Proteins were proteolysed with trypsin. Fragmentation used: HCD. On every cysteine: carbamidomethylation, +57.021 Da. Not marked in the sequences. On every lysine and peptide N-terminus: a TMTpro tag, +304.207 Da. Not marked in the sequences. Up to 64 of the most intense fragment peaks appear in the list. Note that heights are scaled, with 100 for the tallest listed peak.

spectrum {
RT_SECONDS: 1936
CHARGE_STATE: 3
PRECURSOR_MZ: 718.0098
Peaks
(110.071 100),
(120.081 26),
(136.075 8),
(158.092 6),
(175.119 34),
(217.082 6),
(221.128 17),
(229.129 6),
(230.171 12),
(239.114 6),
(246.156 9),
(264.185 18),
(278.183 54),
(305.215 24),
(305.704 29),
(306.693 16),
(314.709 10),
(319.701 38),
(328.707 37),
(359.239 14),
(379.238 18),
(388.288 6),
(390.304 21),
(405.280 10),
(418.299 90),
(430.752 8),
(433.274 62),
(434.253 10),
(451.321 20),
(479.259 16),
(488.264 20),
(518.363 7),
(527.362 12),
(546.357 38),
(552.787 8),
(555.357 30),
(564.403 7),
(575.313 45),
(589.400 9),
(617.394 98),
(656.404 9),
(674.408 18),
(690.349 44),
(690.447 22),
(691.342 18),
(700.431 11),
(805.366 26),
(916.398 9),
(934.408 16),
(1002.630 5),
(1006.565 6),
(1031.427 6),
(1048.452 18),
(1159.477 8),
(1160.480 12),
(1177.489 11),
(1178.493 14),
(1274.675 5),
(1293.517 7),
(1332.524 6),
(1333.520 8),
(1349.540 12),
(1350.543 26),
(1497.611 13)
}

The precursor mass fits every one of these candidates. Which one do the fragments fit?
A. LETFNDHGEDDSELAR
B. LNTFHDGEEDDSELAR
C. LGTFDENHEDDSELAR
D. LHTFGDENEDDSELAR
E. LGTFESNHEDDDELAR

The peptide is LHTFGDENEDDSELAR (D). The b and y ions that match come to 8 for A, 8 for B, 8 for C, 18 for D and 4 for E.

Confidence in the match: very high, 99%
Fragment annotation:
ion	m/z
imm(H)	110.071
imm(F)	120.081
y_1-NH3	158.092
y_1	175.119
internal-SE	217.082
y_2-NH3	229.129
internal-HT	239.114
y_2	246.156
b_2^2	278.183
whole tag	305.215
b_3-H2O^2	319.701
b_3^2	328.707
y_3	359.239
a_1	390.304
b_1	418.299
b_5^2	430.752
b_6-H2O^2	479.259
b_6^2	488.264
a_2	527.362
b_7^2	552.787
b_2	555.357
y_5	575.313
b_3	656.404
y_6	690.349
y_7	805.366
y_8-H2O	916.398
y_8	934.408
y_9-NH3	1031.427
y_9	1048.452
y_10-H2O	1159.477
y_10-NH3	1160.480
y_10	1177.489
y_10 iso1	1178.493
y_12-NH3	1332.524
y_12-NH3 iso1	1333.520
y_12	1349.540